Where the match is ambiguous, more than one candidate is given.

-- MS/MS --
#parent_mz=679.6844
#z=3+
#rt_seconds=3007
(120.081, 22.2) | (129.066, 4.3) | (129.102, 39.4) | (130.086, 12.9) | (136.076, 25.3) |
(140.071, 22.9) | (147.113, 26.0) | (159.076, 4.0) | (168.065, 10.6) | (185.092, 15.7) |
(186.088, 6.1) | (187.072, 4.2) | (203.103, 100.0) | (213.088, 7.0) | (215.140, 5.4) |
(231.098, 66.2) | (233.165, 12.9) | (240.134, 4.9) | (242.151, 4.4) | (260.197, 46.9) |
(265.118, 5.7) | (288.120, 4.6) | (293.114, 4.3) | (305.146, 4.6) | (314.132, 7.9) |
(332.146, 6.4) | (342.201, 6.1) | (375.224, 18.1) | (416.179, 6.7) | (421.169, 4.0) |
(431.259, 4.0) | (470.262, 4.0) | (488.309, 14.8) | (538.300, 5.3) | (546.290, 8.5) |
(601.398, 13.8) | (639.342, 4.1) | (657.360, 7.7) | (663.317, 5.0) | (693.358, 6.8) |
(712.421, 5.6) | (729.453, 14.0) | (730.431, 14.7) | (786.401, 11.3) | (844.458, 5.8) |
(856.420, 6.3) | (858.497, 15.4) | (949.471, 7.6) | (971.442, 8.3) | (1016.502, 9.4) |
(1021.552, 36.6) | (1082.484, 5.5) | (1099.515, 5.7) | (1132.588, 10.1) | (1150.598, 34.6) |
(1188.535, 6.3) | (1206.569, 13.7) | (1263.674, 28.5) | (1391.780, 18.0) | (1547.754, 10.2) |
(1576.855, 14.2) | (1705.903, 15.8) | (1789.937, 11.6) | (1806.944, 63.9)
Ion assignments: 147.113: y1 +K; 260.197: y2 +I; 375.224: y3 +D; 488.309: y4 +L; 601.398: y5 +L; 729.453: y6 +Q; 858.497: y7 +E; 1021.552: y8 +Y; 1150.598: y9 +E; 1263.674: y10 +L; 1391.780: y11 +K; 1576.855: y13 +GQ; 1705.903: y14 +E; 1806.944: y15 +T; 231.098: b2 +TE; 332.146: b3 +T; 1016.502: b9; 129.102: y1-18; 130.086: y1-17; 712.421: y6-17; 1132.588: y9-18; 844.458: y14-18(2+); 1789.937: y15-17; 213.088: b2-18; 314.132: b3-18; 203.103: a2; 159.076: int EG-28; 186.088: int GQ; 187.072: int EG; 242.151: int QL; 265.118: int EY-28; 288.120: int TEG; 293.114: int EY; 342.201: int LLD; 416.179: int TEGQ; 470.262: int QLLD; 136.076: Imm-Y
Peptide matches:
1) TETEGQKLEYEQLLDIK	0.99
Molecular formula: C89H145N21O33; Calculated mass: 2036.0314 Da; Matched intensity: 75%; Bond coverage: 14 of 16; Residues whose order the peaks leave open: T1-E2, G5-Q6
Likely co-fragmented peptide: FLQDYFDGNLK, 2+, precursor 680.33. Ions: 431.259: y4; 546.290: y5; 693.358: y6; 856.420: y7; 971.442: y8

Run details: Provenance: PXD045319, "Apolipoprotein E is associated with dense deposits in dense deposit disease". Biological source: Homo sapiens. Protein digestion was performed with trypsin.